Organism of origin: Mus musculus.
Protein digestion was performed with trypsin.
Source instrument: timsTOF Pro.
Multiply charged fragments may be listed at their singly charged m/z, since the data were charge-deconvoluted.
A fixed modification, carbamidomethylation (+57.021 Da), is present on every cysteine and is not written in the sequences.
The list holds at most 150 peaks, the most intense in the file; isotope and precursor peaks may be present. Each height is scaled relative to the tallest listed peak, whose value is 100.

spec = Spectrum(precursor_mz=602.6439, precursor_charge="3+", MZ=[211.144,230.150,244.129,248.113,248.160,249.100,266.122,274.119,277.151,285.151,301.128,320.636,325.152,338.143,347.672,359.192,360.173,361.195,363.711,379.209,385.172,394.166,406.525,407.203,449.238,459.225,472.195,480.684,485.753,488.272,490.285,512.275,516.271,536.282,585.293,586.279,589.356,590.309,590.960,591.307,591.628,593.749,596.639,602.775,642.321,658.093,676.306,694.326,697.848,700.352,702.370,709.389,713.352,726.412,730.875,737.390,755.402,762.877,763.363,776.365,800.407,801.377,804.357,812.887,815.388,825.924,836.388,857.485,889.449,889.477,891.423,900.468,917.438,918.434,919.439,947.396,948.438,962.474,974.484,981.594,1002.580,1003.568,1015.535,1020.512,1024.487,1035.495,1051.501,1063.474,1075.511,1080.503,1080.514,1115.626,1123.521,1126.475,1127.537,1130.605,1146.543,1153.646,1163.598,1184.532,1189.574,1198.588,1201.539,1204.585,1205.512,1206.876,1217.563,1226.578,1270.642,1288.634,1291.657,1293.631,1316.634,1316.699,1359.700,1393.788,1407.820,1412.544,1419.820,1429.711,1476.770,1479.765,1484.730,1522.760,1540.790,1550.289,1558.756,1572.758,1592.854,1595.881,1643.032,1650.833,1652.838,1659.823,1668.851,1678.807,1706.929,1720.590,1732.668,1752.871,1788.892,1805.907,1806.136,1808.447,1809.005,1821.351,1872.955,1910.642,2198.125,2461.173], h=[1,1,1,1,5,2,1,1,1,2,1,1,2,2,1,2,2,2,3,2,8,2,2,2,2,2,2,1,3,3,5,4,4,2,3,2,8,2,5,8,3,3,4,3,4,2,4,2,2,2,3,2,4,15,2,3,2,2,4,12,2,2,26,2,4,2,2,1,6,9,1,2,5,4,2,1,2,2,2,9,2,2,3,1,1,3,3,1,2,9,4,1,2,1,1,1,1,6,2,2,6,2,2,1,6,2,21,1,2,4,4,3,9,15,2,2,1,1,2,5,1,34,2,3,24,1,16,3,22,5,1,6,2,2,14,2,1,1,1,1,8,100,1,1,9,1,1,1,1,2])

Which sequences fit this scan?
HQHICQLYHVLETK (99%)

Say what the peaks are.
y2 = 248.160 | y4 = 490.285 | y5 = 589.356 | y6 = 726.412 | y6^2+ = 363.711 | y7 = 889.477 | y11^2+ = 702.370 | y12 = 1540.790 | y13 = 1668.851 | b2 = 266.122 | b4 = 516.271 | b5 = 676.306 | b6 = 804.357 | b7 = 917.438 | b7^2+ = 459.225 | b8 = 1080.503 | b9 = 1217.563 | b10 = 1316.634 | b11 = 1429.711 | b12 = 1558.756 | b13 = 1659.823 | y2-H2O = 230.150 | y3-H2O = 359.192 | y3-NH3 = 360.173 | y6-NH3 = 709.389 | y13-H2O = 1650.833 | y13-H2O^2+ = 825.924 | b2-H2O = 248.113 | b2-NH3 = 249.100 | b3-H2O = 385.172 | b6-NH3^2+ = 394.166 | b8-NH3 = 1063.474 | a4 = 488.272 | a6 = 776.365 | a7 = 889.449 | a9 = 1189.574 | a10 = 1288.634 | prec-H2O^3+ = 596.639 | prec = 1805.907 | int QHI = 379.209 | b7 13C = 918.434 | b7 13C2 = 919.439